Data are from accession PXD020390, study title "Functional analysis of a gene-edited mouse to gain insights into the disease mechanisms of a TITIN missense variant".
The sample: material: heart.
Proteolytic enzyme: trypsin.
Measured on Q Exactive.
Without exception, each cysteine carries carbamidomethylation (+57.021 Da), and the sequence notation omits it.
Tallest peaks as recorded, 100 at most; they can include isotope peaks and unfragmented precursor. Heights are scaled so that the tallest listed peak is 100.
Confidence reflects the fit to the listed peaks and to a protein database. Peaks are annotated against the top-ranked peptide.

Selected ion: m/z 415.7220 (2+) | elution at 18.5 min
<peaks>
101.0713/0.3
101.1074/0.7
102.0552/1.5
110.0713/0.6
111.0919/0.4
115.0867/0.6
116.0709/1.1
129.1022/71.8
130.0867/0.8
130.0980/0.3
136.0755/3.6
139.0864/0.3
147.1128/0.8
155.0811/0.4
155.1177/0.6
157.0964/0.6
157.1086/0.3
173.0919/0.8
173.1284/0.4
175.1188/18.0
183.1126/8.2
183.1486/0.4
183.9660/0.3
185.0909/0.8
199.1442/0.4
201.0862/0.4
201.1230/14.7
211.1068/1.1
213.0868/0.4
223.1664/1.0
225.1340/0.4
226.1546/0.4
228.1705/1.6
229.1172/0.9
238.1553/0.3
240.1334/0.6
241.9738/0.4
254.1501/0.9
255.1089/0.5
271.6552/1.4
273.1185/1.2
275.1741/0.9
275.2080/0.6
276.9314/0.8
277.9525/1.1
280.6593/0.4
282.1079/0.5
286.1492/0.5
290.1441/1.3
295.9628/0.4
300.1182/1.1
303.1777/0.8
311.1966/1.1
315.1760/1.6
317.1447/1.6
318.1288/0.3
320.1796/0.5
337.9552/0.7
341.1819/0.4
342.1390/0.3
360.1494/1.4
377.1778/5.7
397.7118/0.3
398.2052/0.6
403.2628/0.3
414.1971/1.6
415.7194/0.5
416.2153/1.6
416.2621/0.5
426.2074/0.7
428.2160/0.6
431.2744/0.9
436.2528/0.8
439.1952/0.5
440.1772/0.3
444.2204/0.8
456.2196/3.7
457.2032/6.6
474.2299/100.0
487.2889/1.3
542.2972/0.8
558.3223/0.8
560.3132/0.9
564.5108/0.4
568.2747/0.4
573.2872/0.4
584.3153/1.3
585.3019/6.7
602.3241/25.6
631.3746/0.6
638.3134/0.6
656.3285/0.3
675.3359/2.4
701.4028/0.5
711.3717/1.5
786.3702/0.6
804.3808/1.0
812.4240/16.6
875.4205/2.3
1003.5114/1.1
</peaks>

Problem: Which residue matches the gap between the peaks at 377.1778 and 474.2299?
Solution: The two peaks differ by 97.0521; this matches proline (P), residue mass 97.0528.

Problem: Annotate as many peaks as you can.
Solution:
175.1188: y1 +R
290.1441: y2 +D
377.1778: y3 +S
474.2299: y4 +P
602.3241: y5 +K
229.1172: b2 +EV
656.3285: b6
157.1086: y1-H2O
273.1185: y2-NH3
360.1494: y3-NH3
456.2196: y4-H2O
457.2032: y4-NH3
584.3153: y5-H2O
585.3019: y5-NH3
211.1068: b2-H2O
436.2528: b4-H2O
638.3134: b6-H2O
102.0552: a1
201.1230: a2
415.7194: prec 2+
157.0964: int. PS-CO
185.0909: int. PS
226.1546: int. KP
228.1705: int. VK
282.1079: int. PSD-H2O
300.1182: int. PSD
428.2160: int. KPSD
101.1074: imm(K)

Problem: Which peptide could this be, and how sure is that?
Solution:
  EVKPSDR 99%

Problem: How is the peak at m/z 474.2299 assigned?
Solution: What appears at m/z 474.2299 is y4, namely the last 4 residues (PSDR), charge 1+.

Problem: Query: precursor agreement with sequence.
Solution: +0.1 ppm, based on a calculated m/z of 415.7220.

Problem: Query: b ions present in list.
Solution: b2 and b6.